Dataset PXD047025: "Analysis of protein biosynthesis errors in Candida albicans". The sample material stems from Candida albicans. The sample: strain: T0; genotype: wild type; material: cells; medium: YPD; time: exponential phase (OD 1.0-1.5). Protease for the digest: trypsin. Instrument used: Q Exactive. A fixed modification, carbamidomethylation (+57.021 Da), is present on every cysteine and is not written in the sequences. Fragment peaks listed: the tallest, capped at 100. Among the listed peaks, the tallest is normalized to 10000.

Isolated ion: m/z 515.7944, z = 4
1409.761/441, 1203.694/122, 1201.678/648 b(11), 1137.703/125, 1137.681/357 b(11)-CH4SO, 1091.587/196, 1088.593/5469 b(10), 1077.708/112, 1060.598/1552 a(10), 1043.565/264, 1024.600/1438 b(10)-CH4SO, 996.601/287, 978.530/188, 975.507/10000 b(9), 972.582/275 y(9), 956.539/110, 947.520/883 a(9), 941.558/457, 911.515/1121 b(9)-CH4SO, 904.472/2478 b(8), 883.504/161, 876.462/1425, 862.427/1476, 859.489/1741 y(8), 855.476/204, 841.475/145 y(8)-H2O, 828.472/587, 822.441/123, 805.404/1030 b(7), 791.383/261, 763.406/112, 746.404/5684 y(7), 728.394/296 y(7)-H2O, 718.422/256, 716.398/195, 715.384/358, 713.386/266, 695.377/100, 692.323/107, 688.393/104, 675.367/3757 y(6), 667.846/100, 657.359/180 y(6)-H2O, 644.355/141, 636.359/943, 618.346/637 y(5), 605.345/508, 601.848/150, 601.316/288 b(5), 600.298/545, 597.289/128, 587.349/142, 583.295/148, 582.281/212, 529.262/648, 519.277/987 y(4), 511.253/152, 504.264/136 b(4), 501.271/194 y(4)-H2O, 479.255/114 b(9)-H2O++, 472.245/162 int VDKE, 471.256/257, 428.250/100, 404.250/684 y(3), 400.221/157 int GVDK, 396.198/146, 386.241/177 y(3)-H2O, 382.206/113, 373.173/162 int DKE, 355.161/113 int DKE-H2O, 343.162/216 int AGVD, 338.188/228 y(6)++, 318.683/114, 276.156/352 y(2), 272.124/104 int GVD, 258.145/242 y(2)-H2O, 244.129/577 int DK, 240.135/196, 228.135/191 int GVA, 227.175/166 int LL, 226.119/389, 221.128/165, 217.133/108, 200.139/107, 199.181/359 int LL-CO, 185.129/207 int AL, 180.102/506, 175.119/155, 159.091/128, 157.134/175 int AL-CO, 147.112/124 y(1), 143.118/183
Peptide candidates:
#1 LM[Oxidation]SRPFGVALLIAGVDKEK, probability 99%
Mass error: -0.7 ppm | Bonds covered: 14 of 18 | Observed mass: 2059.148 Da | Order not shown by the fragments: L1-R4, F6-G7